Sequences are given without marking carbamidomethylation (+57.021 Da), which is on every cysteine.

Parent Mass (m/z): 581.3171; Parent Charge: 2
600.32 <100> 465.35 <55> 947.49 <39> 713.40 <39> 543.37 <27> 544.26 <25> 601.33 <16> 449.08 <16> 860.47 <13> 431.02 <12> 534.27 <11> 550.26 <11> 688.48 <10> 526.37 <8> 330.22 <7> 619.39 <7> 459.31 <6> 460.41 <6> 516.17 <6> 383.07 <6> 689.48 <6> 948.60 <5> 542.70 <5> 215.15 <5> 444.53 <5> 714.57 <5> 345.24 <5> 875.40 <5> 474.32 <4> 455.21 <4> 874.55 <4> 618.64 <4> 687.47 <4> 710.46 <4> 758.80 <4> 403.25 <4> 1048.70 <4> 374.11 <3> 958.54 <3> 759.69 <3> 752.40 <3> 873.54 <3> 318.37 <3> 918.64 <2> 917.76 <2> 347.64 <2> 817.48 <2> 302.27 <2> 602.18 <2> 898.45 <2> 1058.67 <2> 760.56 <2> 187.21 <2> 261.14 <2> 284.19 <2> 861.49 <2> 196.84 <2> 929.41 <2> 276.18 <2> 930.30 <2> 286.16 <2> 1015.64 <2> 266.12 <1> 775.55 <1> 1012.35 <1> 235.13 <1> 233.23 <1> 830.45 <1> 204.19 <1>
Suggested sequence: ITSFIGPNGAGK (0.99)
Modifications: none
Formula: C52H84N14O16
Backbone bonds with an ion: 7 of 11
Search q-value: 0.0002
Neutral mass: 1160.620 Da
Residues the ladder does not order: I1-T2, P7-N8, G9-A10, G11-K12
Assigned peaks:
ion	m/z
y2	204.19
b2	215.15
b3-H2O	284.19
b3	302.27
y9^2+	431.02
b4	449.08
y10-H2O^2+	465.35
y10^2+	474.32
a5	534.27
y6	543.37
y7	600.32
b6	619.39
a7	688.48
y8	713.40
y8 iso1	714.57
b8	830.45
y9	860.47
y9 iso1	861.49
y10	947.49
y10 iso1	948.60
b10	958.54

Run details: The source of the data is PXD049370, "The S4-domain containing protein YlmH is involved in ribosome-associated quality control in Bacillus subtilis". The sample was sourced from Bacillus subtilis subsp. subtilis str. 168. Experimental condition: strain: 168; material: cells; medium: LB; extract: anti-FLAG affinity pull-down, in-gel tryptic digest. Proteins were cut into peptides with trypsin. Source instrument: Q Exactive Plus. Fragment tolerance: 0.5 m/z.